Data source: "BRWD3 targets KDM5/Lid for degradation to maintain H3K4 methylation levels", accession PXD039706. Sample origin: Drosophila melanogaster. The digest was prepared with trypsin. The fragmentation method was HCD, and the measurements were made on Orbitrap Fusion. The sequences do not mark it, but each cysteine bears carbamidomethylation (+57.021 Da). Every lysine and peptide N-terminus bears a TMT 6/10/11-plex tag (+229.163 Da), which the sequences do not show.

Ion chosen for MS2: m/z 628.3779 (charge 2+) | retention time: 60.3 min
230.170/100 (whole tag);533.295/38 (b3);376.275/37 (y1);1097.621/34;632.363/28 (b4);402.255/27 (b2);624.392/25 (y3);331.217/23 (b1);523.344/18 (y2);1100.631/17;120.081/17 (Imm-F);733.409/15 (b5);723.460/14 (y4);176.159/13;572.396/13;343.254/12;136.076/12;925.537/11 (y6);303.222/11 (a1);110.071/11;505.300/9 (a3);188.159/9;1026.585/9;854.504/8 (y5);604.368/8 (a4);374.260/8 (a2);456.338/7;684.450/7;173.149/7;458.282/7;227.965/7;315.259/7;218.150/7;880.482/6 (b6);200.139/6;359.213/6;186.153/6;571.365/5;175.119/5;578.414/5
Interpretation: TAMVTFK
Certainty: near certain, 99%
Mods: only the fixed ones; Molecular formula: C52[13C]8H100N10[15N]2O14S; Intensity explained: 65%; Bond coverage: 6 of 6; Organism: Drosophila melanogaster; Observed mass: 1254.741 Da; Order not fixed by the main ion series: none